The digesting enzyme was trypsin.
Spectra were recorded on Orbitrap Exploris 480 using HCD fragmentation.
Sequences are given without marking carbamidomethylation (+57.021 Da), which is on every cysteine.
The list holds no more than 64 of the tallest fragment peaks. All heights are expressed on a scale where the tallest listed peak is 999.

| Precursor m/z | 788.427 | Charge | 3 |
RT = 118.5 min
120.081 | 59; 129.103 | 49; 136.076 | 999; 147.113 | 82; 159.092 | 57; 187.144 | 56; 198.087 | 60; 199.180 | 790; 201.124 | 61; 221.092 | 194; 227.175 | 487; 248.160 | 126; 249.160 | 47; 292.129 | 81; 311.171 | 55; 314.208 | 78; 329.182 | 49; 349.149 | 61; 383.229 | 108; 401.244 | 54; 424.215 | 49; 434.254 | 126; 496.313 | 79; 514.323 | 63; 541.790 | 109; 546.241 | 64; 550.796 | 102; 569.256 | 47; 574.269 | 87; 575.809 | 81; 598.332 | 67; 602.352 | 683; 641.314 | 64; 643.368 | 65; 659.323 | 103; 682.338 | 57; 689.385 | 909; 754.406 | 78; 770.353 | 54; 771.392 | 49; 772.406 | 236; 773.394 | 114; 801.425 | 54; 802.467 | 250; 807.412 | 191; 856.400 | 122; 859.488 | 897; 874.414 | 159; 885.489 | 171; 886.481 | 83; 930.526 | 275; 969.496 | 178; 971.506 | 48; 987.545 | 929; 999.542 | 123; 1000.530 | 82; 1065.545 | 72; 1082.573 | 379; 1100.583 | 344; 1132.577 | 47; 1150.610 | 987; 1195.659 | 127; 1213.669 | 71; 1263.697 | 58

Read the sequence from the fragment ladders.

The precursor's neutral mass is 2362.259 Da, given m/z 788.427 and charge 3+.

y fragments, read from the C-terminus, starting with one water and one proton (19.018):
y1 147.113: +128.095 = K
y2 248.160: +101.047 = T
y(n) 602.352: +354.192 = a gap (residues unknown)
y(n) 689.385: +87.033 = S
y(n) 802.467: +113.082 = L/I
y(n) 859.488: +57.021 = G
y(n) 930.526: +71.038 = A
y(n) 987.545: +57.019 = G
y(n) 1150.610: +163.065 = Y
y(n) 1263.697: +113.087 = L/I
Intact peptide (MH+) less the final y ion: 1099.57 = a gap (residues unknown)

From a start of one proton (1.007), the b ions read from the N-terminal end:
b2 227.175: +226.168 = maybe L/I + L/I
b3 314.208: +87.033 = S
b4 401.244: +87.036 = S
b5 514.323: +113.079 = L/I
b6 643.368: +129.045 = E
b7 772.406: +129.038 = E
b8 885.489: +113.083 = L/I
b9 999.542: +114.053 = N
b10 1100.583: +101.041 = T
b11 1213.669: +113.086 = L/I

Partial sequence: <226.168>SSLEELNTLYGAGLS<354.192>TK. I and L are not distinguished.

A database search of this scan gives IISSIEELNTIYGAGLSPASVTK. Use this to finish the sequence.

Gap 226.168 -> II (226.168)
Gap 354.192 -> PASV (354.190)
The peptide's calculated mass is 2362.263 Da.

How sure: confident
Peak assignments: y1-H2O = 129.103 | immonium Y = 136.076 | y1 = 147.113 | a2 = 199.180 | int. IS = 201.124 | int. YG = 221.092 | b2 = 227.175 | y2 = 248.160 | int. YGA = 292.129 | int. LNT-H2O = 311.171 | b3 = 314.208 | int. LNT = 329.182 | int. YGAG = 349.149 | b4-H2O = 383.229 | b4 = 401.244 | b5-H2O = 496.313 | b5 = 514.323 | y12++ = 575.809 | y6 = 602.352 | b6 = 643.368 | y7 = 689.385 | b7 = 772.406 | y8 = 802.467 | y9 = 859.488 | b8 = 885.489 | y10 = 930.526 | y11 = 987.545 | b9 = 999.542 | b10-H2O = 1082.573 | b10 = 1100.583 | y12 = 1150.610 | b11-H2O = 1195.659 | b11 = 1213.669 | y13 = 1263.697